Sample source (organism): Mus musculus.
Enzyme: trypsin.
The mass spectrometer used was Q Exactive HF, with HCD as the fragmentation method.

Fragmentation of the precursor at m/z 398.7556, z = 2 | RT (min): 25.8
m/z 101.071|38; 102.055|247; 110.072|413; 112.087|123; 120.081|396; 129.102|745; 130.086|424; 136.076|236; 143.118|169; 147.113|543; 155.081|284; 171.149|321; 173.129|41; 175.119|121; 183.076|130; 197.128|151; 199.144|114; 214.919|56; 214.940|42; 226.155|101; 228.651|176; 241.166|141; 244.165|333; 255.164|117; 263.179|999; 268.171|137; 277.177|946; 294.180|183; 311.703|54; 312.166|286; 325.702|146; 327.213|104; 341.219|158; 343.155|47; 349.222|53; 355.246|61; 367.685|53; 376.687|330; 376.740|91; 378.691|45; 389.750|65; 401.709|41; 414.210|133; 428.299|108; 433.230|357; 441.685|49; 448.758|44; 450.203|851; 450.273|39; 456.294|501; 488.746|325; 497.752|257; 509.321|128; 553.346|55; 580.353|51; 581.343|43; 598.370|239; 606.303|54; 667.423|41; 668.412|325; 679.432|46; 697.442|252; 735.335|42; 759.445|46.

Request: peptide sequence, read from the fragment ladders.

A neutral mass of 795.497 Da follows from the precursor at m/z 398.7556 with charge 2+.

We read the y series from the C-terminus, starting from water plus a proton (19.018):
y1 147.113: +128.095 = K
y2 244.165: +97.052 = P
y3 341.219: +97.054 = P
y5 598.370: +257.151 = a gap consistent with E + K, or R + T
y6 697.442: +99.072 = V
The gap from the last y ion to the whole peptide (MH+) is 99.06, which corresponds to V

b series, read from the N-terminus, beginning at a proton (1.007):
b2 199.144: +198.137 = a gap consistent with V + V
b3 355.246: +156.102 = R
b4 456.294: +101.048 = T
b5 553.346: +97.052 = P
From the final b ion to the full peptide (MH+, water subtracted): 225.15 = a gap consistent with K + P

This spectrum was matched to VVRTPPK, which has a computed mass of 795.497 Da.

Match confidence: 0.98
Fragment ions: 112.087 = imm(R-NH3), 129.102 = y1-H2O, 130.086 = y1-NH3, 147.113 = y1, 171.149 = a2, 199.144 = b2, 226.155 = y2-H2O, 228.651 = b4 2+, 244.165 = y2, 268.171 = b5-H2O 2+, 277.177 = b5 2+, 325.702 = b6 2+, 341.219 = y3, 349.222 = y6 2+, 355.246 = b3, 389.750 = p-H2O 2+, 428.299 = a4, 456.294 = b4, 553.346 = b5, 580.353 = y5-H2O, 581.343 = y5-NH3, 598.370 = y5, 679.432 = y6-H2O, 697.442 = y6